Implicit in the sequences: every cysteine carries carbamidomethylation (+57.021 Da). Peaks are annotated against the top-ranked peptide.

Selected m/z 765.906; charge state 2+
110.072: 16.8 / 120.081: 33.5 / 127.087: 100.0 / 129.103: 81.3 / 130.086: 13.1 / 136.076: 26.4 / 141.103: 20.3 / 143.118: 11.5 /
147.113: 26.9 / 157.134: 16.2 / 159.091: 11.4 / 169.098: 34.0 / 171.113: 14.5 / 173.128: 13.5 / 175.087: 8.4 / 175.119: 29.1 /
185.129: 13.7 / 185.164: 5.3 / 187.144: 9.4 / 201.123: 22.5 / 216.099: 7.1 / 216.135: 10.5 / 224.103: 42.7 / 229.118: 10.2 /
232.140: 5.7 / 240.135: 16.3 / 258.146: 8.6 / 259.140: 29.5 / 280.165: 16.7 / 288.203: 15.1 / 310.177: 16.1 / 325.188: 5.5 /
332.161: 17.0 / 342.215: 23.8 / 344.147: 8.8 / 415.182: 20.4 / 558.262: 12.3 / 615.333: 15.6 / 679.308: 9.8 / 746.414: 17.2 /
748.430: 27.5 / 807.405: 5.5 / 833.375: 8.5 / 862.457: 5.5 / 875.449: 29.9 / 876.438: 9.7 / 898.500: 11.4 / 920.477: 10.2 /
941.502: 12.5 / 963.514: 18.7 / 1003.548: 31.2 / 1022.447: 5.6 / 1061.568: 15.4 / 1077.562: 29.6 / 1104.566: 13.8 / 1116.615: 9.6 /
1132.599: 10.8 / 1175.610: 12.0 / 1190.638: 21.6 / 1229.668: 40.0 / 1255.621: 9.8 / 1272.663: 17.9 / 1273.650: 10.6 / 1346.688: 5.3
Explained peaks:
| m/z | ion |
|---|---|
| 1003.548 | y8 |
| 875.449 | y7 |
| 175.119 | y1 |
| 415.182 | b4 |
| 746.414 | y6 |
| 157.134 | a2 |
| 288.203 | y2 |
| 185.129 | b2 |
| 1116.615 | y9 |
| 1346.688 | y11 |
Proposed peptide: ALDDIKESIEELR, 99%
Calculated mass: 1529.7937 Da | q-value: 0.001 | Order not fixed by the main ion series: A1-L2, S8-E11

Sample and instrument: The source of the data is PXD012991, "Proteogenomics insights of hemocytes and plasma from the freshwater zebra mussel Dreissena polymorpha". organism=Dreissena polymorpha. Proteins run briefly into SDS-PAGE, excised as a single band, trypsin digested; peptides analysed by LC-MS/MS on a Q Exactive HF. The proteins had been digested by trypsin.